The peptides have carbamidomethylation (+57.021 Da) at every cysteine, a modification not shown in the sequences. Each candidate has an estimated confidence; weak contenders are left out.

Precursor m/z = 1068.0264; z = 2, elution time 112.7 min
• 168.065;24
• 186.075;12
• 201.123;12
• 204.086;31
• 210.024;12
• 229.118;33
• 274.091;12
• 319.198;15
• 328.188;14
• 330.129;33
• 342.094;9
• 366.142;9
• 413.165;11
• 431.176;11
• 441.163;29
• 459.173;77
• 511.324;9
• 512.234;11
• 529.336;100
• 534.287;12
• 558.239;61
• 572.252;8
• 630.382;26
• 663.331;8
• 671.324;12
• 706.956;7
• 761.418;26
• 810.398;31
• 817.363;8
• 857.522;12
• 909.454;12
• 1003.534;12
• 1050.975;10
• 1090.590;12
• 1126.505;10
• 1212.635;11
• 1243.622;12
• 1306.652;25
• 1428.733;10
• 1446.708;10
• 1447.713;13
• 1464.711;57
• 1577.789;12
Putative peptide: N[Deamidated]DVEVIGTSESLEMTPLATK
Reliability: 98%
Modifications: deamidation on N1
Precursor mass error: +1.5 ppm
Matched intensity: 68%
Protein's organism: Salmo salar
Neutral mass: 2134.038 Da
Order not fixed by the main ion series: N1-V3, G7-T8, S9-E10, L12-E13, P16-L17, A18-K20
Marked peaks: 201.123 = int. SL | 229.118 = int. VE | 319.198 = y3 | 328.188 = int. VEV | 330.129 = b3 | 431.176 = a4 | 441.163 = b4-18 | 459.173 = b4 | 511.324 = y5-18 | 529.336 = y5 | 558.239 = b5 | 630.382 = y6 | 671.324 = b6 | 761.418 = y7 | 1003.534 = y9 | 1090.590 = y10 | 1306.652 = y12 | 1446.708 = y14-18 | 1447.713 = y14-17 | 1464.711 = y14 | 1577.789 = y15

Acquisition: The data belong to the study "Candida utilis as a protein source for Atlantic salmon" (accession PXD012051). Sample species: Salmo salar. Recorded for this sample: material: blood plasma. Digested with trypsin. The mass spectrometer was Q Exactive.